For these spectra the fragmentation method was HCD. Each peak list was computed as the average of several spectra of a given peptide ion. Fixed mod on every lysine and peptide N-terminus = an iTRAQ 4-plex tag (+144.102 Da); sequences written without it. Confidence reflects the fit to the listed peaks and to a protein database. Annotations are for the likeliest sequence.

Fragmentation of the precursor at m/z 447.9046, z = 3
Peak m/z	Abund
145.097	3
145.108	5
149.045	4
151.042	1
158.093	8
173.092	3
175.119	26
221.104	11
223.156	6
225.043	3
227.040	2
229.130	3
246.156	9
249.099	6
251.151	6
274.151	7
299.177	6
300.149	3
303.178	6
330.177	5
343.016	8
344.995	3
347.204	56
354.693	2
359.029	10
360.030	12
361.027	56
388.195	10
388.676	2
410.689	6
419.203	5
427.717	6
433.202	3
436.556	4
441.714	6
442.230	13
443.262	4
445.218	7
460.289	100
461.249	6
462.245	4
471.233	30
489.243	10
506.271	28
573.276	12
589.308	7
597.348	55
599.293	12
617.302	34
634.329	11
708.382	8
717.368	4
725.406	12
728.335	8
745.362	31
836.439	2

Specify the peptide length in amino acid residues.
10 residues.

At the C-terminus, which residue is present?
The residue is arginine (R).

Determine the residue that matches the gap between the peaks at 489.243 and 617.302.
They sit 128.059 apart, and that matches glutamine (Q) (residue mass 128.059).

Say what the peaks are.
175.119	y1
246.156	y2
347.204	y3
460.289	y4
597.348	y5
299.177	y5++
725.406	y6
274.151	b1
388.195	b2
489.243	b3
617.302	b4
745.362	b5
441.714	b6++
158.093	y1-NH3
229.130	y2-NH3
330.177	y3-NH3
443.262	y4-NH3
708.382	y6-NH3
354.693	y6-NH3++
836.439	y7-NH3
471.233	b3-H2O
599.293	b4-H2O
728.335	b5-NH3
433.202	b6-NH3++
461.249	a3
589.308	a4
717.368	a5
442.230	precursor-NH3+++
145.097	int TA-CO
173.092	int TA
223.156	int HI-CO
251.151	int HI
145.108	whole tag

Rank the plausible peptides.
1. ENTQQHITAR (very strong)

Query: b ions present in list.
b1, b2, b3, b4, b5 and b6.